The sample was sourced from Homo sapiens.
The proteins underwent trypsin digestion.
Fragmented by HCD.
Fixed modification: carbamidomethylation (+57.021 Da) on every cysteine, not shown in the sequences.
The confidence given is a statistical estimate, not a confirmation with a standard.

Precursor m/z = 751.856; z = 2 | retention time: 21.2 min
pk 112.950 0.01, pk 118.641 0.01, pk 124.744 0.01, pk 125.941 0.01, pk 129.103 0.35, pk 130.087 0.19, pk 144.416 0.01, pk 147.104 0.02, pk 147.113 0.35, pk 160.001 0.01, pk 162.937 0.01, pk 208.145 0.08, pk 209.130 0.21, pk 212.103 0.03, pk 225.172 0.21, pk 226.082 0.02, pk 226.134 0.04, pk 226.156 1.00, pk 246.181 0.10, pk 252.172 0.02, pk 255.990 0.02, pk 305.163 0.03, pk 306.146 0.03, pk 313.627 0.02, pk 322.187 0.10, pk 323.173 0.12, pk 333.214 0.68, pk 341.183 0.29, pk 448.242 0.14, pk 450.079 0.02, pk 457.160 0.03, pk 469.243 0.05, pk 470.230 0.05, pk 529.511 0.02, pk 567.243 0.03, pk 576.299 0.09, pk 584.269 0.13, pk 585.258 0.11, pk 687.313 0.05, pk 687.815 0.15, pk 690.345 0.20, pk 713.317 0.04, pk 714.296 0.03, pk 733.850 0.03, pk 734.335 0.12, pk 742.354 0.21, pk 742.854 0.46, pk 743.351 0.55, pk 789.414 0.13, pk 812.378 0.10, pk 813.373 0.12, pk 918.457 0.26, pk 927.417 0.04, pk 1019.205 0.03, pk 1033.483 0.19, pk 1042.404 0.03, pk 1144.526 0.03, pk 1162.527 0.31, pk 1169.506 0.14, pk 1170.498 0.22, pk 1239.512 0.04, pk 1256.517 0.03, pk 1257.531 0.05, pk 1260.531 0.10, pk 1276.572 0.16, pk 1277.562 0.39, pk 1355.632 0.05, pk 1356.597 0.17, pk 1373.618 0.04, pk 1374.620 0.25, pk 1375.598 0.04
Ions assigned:
226.156,b2
333.214,y3
743.351,parent-NH3++
742.854,parent-H2O++
1277.562,y11
129.103,y1-H2O
147.113,y1
1162.527,y10
341.183,b3
918.457,y8
1374.620,y12
1170.498,b10
209.130,b2-NH3
690.345,y6
130.087,y1-NH3
1033.483,y9
1356.597,b12
687.815,y12++
448.242,y4
789.414,y7
323.173,b3-H2O
813.373,b7
585.258,b5
1260.531,y11-NH3
246.181,y2
576.299,y5
208.145,b2-H2O
1257.531,b11
470.230,b4
1239.512,b11-H2O
927.417,b8
457.160,internal PN[Deamidated]ED
714.296,b6
567.243,b5-H2O
1144.526,y10-H2O
Potential peptides:
#1 KPN[Deamidated]EDEVNQDSVK	0.98
PTMs: deamidation on N3
Formula: C61H99N17O27
Monoisotopic mass: 1501.6896 Da
Intensity explained: 80%
Taxon: Homo sapiens
Observed mass: 1501.697 Da
Order not fixed by the main ion series: none